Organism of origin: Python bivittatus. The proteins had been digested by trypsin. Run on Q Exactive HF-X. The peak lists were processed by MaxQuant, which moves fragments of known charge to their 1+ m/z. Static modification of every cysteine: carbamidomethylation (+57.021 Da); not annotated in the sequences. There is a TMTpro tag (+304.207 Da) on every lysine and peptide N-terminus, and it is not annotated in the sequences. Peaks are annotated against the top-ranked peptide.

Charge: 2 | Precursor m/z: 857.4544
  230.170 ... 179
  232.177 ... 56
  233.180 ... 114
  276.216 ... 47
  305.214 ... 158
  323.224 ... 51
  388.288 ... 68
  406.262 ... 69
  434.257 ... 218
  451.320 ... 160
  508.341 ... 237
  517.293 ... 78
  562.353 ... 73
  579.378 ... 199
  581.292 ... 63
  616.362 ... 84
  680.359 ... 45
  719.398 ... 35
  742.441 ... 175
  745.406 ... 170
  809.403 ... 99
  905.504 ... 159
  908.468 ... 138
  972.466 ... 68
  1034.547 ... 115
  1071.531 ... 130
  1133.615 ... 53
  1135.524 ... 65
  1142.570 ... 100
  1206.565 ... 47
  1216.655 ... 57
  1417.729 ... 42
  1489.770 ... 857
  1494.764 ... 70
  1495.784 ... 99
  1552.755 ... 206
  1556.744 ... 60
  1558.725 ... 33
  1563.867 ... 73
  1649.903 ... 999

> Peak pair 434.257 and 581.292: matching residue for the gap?
The gap amounts to 147.035; the matching residue is methionine (M) with oxidation at residue mass 147.035.

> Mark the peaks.
  305.21 tag ion
  406.26 a1
  434.26 b1
  451.32 y1
  508.34 y2
  517.29 b2-CH4SO
  562.35 y3-NH3
  579.38 y3
  581.29 b2
  616.36 b3-CH4SO
  680.36 b3
  742.44 y4
  745.41 b4-CH4SO
  809.40 b4
  905.50 y5
  908.47 b5-CH4SO
  972.47 b5
  1034.55 y6
  1071.53 b6-CH4SO
  1133.62 y7
  1135.52 b6
  1142.57 b7-CH4SO
  1206.57 b7
  1216.66 y8-CH4SO

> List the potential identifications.
1. EM[Oxidation]VEYYAGK (0.99)

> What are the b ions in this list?
b1, b2, b3, b4, b5, b6 and b7.